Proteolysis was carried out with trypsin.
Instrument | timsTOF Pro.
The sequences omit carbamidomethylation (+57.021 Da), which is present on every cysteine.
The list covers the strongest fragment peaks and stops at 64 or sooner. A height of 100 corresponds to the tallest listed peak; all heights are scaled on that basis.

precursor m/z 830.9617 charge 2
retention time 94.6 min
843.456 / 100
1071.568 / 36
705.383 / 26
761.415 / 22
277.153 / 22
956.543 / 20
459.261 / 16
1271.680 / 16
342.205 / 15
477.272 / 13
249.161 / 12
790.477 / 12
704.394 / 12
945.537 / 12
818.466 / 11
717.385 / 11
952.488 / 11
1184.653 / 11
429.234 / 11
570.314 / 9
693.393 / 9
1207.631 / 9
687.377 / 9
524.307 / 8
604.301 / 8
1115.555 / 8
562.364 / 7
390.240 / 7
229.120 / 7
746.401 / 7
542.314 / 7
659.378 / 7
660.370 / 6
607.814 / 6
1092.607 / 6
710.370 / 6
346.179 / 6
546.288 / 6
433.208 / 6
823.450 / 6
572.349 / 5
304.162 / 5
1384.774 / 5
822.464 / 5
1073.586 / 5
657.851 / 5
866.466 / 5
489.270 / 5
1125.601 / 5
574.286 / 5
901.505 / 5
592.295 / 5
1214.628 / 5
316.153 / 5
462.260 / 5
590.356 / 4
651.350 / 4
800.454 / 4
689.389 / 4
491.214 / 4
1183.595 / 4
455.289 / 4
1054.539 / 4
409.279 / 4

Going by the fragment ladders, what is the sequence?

The neutral mass calculated from the precursor m/z 830.9617 and charge 2+ is 1659.909 Da.

y series, read from the C-terminus, beginning at water plus a proton (19.018):
y2 304.162: +285.144 = a mass that would fit E + R, or V + W
y3 433.208: +129.046 = E
y4 546.288: +113.080 = L/I
y5 659.378: +113.090 = L/I
y6 746.401: +87.023 = S
y7 843.456: +97.055 = P
y8 956.543: +113.087 = L/I
y9 1071.568: +115.025 = D
y10 1184.653: +113.085 = L/I
y11 1271.680: +87.027 = S
y12 1384.774: +113.094 = L/I
From the final y ion to the whole peptide (MH+): 276.14 = a mass that would fit L/I + Y

The b series goes from the N-terminus, and its starting value is a proton (1.007):
b2 277.153: +276.146 = a mass that would fit L/I + Y
b3 390.240: +113.087 = L/I
b4 477.272: +87.032 = S
b5 590.356: +113.084 = L/I
b6 705.383: +115.027 = D
b7 818.466: +113.083 = L/I

What the steps support is <gap 276.146>LSLDLPSLLE<gap 285.144>; they leave the rest open. Each L may be isoleucine.

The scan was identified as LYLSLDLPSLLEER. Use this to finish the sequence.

276.146: LY, 276.147 by calculation
285.144: ER, 285.144 by calculation
The whole peptide comes to 1659.908 Da, against 1659.909 measured.

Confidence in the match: 99%
Assignments: y(2) 304.162, y(3) 433.208, y(4) 546.288, y(5) 659.378, y(6) 746.401, y(7) 843.456, y(8) 956.543, y(9) 1071.568, y(10) 1184.653, y(11) 1271.680, y(12) 1384.774, b(2) 277.153, b(3) 390.240, b(4) 477.272, b(5) 590.356, b(6) 705.383, b(7) 818.466, y(9)-NH3 1054.539, b(4)-H2O 459.261, b(5)-H2O 572.349, b(6)-H2O 687.377, b(7)-H2O 800.454, a(2) 249.161, a(5) 562.364, a(7) 790.477, int. LD 229.120, int. SLD 316.153, int. LDL 342.205, int. LSLD 429.234